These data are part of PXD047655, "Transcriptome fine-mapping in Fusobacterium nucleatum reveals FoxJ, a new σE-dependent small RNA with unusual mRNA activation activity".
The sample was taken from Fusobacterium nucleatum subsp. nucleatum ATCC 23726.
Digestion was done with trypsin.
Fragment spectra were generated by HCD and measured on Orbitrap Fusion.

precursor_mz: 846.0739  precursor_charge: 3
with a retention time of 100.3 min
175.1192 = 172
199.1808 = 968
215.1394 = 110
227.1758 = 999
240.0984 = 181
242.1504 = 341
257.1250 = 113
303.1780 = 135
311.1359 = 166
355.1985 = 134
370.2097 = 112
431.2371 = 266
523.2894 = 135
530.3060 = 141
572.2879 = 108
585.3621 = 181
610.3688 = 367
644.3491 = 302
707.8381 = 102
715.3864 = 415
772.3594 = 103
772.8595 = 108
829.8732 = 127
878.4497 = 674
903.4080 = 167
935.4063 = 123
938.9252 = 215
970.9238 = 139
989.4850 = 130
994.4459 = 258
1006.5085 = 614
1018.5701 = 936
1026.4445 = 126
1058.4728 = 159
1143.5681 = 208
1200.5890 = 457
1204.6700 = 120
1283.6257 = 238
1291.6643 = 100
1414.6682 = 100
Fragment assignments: 175.1192 (y1), 303.1780 (y2), 431.2371 (y3), 530.3060 (y4), 644.3491 (y5), 715.3864 (y6), 878.4497 (y7), 1006.5085 (y8), 1143.5681 (y9), 572.2879 (y9 2+), 1200.5890 (y10), 935.4063 (y15 2+), 970.9238 (y16 2+), 227.1758 (b2), 989.4850 (y8-NH3), 1414.6682 (y12-CH4SO), 903.4080 (y15-CH4SO 2+), 938.9252 (y16-CH4SO 2+), 1026.4445 (y17-NH3 2+), 199.1808 (a2), 242.1504 (LQ internal), 257.1250 (QQ internal), 370.2097 (LQQ internal)
Possible identities:
* ILLQQAFDEM[Oxidation]MGHQYANVQQR (0.55)
* ILLQQAFDEMM[Oxidation]GHQYANVQQR (0.40)
The fragments leave the site open.
Species: Fusobacterium nucleatum | Observed mass: 2535.200 Da